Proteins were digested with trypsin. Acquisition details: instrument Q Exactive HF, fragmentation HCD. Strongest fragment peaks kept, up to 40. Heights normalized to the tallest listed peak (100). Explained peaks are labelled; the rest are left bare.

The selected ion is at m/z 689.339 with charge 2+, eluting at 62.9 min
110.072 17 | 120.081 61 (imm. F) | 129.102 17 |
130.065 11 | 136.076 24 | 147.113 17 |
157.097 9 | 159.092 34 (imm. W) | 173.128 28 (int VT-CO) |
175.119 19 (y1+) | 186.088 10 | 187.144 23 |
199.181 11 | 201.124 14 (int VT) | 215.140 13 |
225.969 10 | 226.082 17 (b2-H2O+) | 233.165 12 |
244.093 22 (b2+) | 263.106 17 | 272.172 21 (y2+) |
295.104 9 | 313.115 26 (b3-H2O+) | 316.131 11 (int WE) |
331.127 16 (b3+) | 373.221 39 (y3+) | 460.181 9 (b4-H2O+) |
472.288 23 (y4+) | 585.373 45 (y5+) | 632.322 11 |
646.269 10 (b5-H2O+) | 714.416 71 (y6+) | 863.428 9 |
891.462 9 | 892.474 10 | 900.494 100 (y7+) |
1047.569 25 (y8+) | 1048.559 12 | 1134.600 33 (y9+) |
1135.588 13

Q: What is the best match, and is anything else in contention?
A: ENSFWELVTPR
Posterior probability: 90%